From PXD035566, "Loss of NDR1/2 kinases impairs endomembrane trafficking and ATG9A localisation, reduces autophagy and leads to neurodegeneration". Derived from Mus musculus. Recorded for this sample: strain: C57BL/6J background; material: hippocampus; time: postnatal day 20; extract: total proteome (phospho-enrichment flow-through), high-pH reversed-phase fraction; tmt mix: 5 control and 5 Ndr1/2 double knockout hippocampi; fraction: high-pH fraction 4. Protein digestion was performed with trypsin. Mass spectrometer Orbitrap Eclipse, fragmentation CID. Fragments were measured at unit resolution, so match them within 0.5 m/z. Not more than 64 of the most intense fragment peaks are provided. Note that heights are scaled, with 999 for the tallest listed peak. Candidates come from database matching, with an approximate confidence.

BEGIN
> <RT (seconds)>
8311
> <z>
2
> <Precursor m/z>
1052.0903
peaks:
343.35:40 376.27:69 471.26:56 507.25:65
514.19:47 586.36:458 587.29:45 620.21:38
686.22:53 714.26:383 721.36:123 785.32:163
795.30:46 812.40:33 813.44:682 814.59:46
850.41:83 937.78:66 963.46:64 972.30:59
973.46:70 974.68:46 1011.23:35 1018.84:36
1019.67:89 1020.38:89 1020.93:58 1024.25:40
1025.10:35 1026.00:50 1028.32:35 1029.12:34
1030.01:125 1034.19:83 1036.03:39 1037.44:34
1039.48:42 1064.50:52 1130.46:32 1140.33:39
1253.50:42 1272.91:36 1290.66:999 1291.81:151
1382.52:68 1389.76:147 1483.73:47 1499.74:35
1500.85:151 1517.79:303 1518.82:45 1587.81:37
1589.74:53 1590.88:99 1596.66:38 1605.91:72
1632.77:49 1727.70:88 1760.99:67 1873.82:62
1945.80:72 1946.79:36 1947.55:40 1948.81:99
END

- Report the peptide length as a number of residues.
  14 amino acid residues.

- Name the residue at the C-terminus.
  It is lysine (K).

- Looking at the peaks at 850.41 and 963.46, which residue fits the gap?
  gap=113.05; residue=leucine or isoleucine (L/I); residue mass=113.08

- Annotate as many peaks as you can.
  343.35 b1; 376.27 y1; 471.26 b2; 507.25 y2; 586.36 b3; 587.29 b3 isotope; 620.21 y3; 714.26 b4; 721.36 y4; 785.32 a5; 795.30 b5-H2O; 813.44 b5; 814.59 b5 isotope; 850.41 y5; 963.46 y6; 1039.48 b7; 1064.50 y7; 1253.50 b9; 1290.66 y9; 1291.81 y9 isotope; 1389.76 y10; 1483.73 b11; 1499.74 y11-H2O; 1500.85 y11-NH3; 1517.79 y11; 1518.82 y11 isotope; 1632.77 y12; 1727.70 b13; 1760.99 y13

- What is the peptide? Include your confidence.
  [+229.1629]-LQDQVPETIETLMK[+229.1629] (99%)

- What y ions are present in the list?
  y1, y2, y3, y4, y5, y6, y7, y9, y10, y11, y12 and y13.

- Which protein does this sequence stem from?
  Phospholipid-transporting ATPase IA (Atp8a1, P70704), residues 663 to 676.

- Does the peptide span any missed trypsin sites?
  Zero.